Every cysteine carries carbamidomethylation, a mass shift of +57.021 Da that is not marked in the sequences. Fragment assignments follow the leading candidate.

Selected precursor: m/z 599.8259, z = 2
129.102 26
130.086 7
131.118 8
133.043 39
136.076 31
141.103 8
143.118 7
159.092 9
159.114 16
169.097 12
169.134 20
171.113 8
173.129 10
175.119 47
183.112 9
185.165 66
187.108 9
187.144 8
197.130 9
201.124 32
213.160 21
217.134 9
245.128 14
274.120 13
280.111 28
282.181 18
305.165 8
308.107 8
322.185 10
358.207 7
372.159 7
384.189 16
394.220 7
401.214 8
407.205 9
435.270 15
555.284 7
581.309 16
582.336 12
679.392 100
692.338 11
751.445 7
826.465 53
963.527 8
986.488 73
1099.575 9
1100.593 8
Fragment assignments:
immonium C(cam): 133.043
y1: 175.119
a2: 185.165
b2: 213.160
int. FP-CO: 217.134
int. FP: 245.128
int. LC: 274.120
int. CF-CO: 280.111
y2-NH3: 305.165
int. CF: 308.107
y2: 322.185
y3: 435.270
y4: 582.336
y5: 679.392
y6: 826.465
y7: 986.488
y8: 1099.575
Likeliest peptide: VLCFPFIFR (confident, 99%)
Mods: only the fixed ones; Calculated monoisotopic mass: 1197.6369 Da; Precursor error: +0.3 ppm; Share of listed intensity explained: 59%; Bond coverage: 8 of 8; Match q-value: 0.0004; From protein: Fused malic enzyme oxidoreductase phosphotransacetylase (maeB1, Q1LIV8); Taxon: Cupriavidus metallidurans; Measured neutral mass: 1197.637 Da; Cleavage: one end was not made by the enzyme; Order not shown by the fragments: none

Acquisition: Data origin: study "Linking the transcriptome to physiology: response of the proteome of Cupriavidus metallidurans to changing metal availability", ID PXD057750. Organism(s): Cupriavidus metallidurans CH34. Sample conditions: medium: Tris-buffered mineral salt medium with sodium gluconate. The enzyme used for digestion was trypsin. Peptides were fragmented with HCD and the spectra were recorded on Orbitrap Exploris 480.